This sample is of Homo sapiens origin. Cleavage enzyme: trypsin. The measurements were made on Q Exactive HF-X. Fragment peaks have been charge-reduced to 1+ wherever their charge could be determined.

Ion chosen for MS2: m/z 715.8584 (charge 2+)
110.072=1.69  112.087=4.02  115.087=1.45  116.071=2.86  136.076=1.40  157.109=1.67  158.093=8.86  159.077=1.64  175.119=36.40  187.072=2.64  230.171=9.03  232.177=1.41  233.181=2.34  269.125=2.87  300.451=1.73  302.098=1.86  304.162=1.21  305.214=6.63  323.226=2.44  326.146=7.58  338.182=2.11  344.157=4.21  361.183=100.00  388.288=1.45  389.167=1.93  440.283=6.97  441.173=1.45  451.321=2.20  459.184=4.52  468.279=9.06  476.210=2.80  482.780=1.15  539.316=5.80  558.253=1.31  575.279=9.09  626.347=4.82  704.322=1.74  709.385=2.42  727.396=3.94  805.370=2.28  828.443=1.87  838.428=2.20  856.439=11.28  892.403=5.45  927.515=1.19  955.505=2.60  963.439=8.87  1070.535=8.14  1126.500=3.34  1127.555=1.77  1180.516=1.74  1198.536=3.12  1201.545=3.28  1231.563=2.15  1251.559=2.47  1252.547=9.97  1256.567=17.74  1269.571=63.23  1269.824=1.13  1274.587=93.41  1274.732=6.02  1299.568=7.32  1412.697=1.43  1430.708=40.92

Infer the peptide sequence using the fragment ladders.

With m/z 715.8584 and charge 2+, the precursor has a neutral mass of 1429.702 Da.

y-ion series, C-terminus onward, starting at 19.018 (water plus a proton):
y1 175.119: +156.101 = R
y2 304.162: +129.043 = E
y3 361.183: +57.021 = G
y4 476.210: +115.027 = D
y5 575.279: +99.069 = V
y6 704.322: +129.043 = E
y7 805.370: +101.048 = T
y8 892.403: +87.033 = S
y9 963.439: +71.036 = A
Delta mass, final y ion to intact peptide (MH+): 467.27 = Y with the terminal +304.21

b ions read from the N-terminal end; the starting point is a proton (1.007):
b1 468.279: +467.272 = Y with the terminal +304.21
b2 539.316: +71.037 = A
b3 626.347: +87.031 = S
b4 727.396: +101.049 = T
b5 856.439: +129.043 = E
b6 955.505: +99.066 = V
b7 1070.535: +115.030 = D
b8 1127.555: +57.020 = G
End of the b ladder to MH+ - H2O: 285.14 = a gap that could be E + R, or V + W

The matched peptide reads (tmtpro)-YASTEVDGER and has a calculated mass of 1429.701 Da.

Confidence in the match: 0.99
Marked peaks: 175.12 (y1); 304.16 (y2); 361.18 (y3); 476.21 (y4); 575.28 (y5); 704.32 (y6); 805.37 (y7); 892.40 (y8); 963.44 (y9); 468.28 (b1); 539.32 (b2); 626.35 (b3); 727.40 (b4); 856.44 (b5); 955.51 (b6); 1070.54 (b7); 1127.56 (b8); 157.11 (y1-H2O); 158.09 (y1-NH3); 344.16 (y3-NH3); 459.18 (y4-NH3); 558.25 (y5-NH3); 709.39 (b4-H2O); 838.43 (b5-H2O); 440.28 (a1); 828.44 (a5); 927.52 (a6); 1430.71 (parent); 159.08 (internal-AS); 187.07 (internal-GE); 302.10 (internal-DGE); 389.17 (internal-ASTE); 112.09 (imm. R-NH3); 136.08 (imm. Y); 305.21 (cleaved tag)